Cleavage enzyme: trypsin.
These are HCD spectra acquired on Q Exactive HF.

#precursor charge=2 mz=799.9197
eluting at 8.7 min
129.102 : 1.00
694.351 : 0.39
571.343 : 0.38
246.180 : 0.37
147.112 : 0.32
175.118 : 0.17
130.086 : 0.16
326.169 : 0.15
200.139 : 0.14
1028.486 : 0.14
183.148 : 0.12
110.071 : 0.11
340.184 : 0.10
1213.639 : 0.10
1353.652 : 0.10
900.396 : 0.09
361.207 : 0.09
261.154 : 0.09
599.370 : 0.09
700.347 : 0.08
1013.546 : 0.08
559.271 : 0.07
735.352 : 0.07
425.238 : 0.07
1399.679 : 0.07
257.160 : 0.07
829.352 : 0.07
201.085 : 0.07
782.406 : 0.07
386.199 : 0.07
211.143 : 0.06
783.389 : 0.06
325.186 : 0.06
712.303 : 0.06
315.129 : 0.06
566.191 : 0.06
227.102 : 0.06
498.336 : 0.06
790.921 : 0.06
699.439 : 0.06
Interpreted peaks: 147.112: y1 +K, 246.180: y2 +V, 361.207: y3 +D, 571.343: y5 +PI, 699.439: y6 +K, 1013.546: y9 +NEA, 1213.639: y11 +AE, 1399.679: y13 +GE, 700.347: y13²⁺, 200.139: b2 +AK, 257.160: b3 +G, 386.199: b4 +E, 829.352: b8, 900.396: b9 +A, 1028.486: b10 +K, 1353.652: b13 +PID, 129.102: y1-H2O, 130.086: y1-NH3, 790.921: prec-H2O²⁺, 183.148: internal PI-CO, 201.085: internal EA, 211.143: internal PI, 315.129: internal AEN, 326.169: internal PID, 425.238: internal PIDV
Proposed sequence: AKGEAENEAKPIDVK [firm, 99%]
Mods: none
Calculated monoisotopic mass: 1597.8312 Da
Precursor error: -3.9 ppm
Bonds covered: 10 of 14
Measured neutral mass: 1597.825 Da
Residues the ladder does not order: A1-K2, A5-E6, N7-E8, P11-I12